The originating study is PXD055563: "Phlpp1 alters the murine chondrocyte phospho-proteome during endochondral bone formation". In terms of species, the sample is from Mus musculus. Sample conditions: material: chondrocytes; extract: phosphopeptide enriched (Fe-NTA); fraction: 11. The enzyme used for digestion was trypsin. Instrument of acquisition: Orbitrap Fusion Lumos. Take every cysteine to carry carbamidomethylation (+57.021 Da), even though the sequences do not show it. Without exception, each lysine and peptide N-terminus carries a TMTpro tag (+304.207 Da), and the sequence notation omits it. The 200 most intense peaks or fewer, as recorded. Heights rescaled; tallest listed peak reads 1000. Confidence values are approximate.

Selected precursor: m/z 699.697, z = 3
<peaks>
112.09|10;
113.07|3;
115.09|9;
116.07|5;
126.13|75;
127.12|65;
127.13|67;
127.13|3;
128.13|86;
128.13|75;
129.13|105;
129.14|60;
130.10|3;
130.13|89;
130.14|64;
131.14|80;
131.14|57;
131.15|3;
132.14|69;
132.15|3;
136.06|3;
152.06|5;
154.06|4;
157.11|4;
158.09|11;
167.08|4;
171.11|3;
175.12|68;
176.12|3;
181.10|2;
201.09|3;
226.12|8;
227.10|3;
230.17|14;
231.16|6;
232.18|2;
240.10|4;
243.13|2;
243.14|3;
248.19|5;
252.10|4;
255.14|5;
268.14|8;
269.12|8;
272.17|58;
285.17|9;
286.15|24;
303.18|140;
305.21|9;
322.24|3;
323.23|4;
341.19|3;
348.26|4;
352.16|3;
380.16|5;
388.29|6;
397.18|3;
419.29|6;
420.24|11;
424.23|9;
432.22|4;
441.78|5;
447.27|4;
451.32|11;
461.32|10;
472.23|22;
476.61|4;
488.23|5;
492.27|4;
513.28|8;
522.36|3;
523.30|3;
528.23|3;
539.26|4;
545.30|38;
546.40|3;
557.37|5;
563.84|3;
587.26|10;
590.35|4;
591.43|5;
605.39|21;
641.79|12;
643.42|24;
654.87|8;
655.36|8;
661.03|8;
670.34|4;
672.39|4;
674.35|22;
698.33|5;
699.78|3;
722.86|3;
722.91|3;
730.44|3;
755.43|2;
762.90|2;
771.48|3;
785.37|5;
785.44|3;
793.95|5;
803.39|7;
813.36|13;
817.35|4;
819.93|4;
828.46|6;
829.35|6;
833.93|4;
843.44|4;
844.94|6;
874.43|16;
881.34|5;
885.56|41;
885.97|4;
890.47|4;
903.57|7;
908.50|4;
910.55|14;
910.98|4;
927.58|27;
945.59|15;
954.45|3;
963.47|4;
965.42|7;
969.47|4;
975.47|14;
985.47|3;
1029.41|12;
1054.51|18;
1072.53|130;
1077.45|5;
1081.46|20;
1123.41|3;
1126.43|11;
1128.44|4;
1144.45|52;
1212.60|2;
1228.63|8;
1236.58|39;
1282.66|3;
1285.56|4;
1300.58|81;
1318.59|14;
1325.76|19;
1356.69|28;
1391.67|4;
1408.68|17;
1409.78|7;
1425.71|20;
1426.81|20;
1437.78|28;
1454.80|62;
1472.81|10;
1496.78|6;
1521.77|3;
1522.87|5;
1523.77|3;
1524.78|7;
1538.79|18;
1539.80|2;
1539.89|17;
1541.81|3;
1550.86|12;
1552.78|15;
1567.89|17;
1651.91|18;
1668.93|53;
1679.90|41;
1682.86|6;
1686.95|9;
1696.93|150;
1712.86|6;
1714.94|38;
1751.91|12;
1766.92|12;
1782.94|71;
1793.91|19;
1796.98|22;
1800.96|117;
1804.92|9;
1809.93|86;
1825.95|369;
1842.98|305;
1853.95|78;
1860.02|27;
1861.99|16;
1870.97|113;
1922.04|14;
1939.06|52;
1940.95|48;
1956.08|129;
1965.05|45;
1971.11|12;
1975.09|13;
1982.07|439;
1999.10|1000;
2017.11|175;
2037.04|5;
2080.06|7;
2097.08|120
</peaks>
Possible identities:
1) RLS[Phospho]QRPTAEELEQR	0.99
Modified residues: phosphorylation on S3; Calculated mass: 2096.0700 Da
Annotation: [(1696.93, "b12-H3PO4"), (303.18, "y2"), (1072.53, "y9"), (2097.08, "precursor"), (129.13, "reporter ion"), (130.13, "reporter ion"), (128.13, "reporter ion"), (131.14, "reporter ion"), (128.13, "reporter ion"), (126.13, "reporter ion"), (132.14, "reporter ion"), (175.12, "y1"), (127.13, "reporter ion"), (127.12, "reporter ion"), (130.14, "reporter ion"), (1454.80, "b10-H3PO4"), (129.14, "reporter ion"), (131.14, "reporter ion"), (545.30, "y4"), (1356.69, "y11"), (927.58, "b5-H3PO4"), (643.42, "b3-H3PO4"), (286.15, "y2-NH3"), (674.35, "y5"), (1425.71, "y12-H3PO4"), (1325.76, "b9-H3PO4"), (1538.79, "y13-H3PO4"), (1054.51, "y9-H2O"), (1567.89, "b11-H3PO4"), (874.43, "y7"), (1552.78, "b10"), (975.47, "y8"), (158.09, "y1-NH3"), (461.32, "b1"), (112.09, "immonium R-NH3"), (285.17, "y2-H2O"), (305.21, "whole tag"), (1228.63, "y10"), (513.28, "b5 2+"), (803.39, "y6"), (1524.78, "a10"), (231.16, "b1 2+"), (785.37, "y6-H2O"), (557.37, "b2-NH3"), (157.11, "y1-H2O"), (670.34, "y11-NH3 2+"), (432.22, "y3"), (771.48, "b4-H3PO4"), (127.13, "reporter ion"), (131.15, "reporter ion"), (546.40, "a2"), (176.12, "y1 isotope"), (132.15, "reporter ion"), (1539.80, "y13-H3PO4 isotope")]